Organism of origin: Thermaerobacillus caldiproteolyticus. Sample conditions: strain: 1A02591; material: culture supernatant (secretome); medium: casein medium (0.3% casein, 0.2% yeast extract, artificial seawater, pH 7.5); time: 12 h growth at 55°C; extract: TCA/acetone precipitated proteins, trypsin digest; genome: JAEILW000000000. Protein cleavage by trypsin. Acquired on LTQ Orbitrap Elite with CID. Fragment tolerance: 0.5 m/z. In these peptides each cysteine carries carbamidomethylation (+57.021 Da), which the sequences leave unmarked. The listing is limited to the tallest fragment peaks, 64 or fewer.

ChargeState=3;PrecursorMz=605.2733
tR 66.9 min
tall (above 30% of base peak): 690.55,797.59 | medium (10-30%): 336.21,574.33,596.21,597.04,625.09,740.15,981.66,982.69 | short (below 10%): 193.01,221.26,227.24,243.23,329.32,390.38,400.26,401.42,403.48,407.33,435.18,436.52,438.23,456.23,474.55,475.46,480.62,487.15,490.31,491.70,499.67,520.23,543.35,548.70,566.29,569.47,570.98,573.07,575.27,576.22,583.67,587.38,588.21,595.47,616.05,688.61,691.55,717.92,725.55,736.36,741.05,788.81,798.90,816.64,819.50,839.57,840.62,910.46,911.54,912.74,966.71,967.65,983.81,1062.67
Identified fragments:
ion	m/z
y14++	797.59
y12++	690.55
y13++	740.15
y11++	625.09
b3	336.21
b9-H2O++	491.70
a2	193.01
y10++	543.35
b5	566.29
b4	435.18
Hits: {"GYDVMYLTGTDEHGQK": "almost certain, 99%"}
Modifications: none; Elemental formula: C78H116N20O28S; Monoisotopic mass: 1812.7989 Da; Bond coverage: 5 of 15; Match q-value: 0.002; Source protein: Methionine--tRNA ligase (metG, A0A7V9Z9S7); Taxon: Thermaerobacillus caldiproteolyticus; Order not fixed by the main ion series: G1-Y2, L7-K16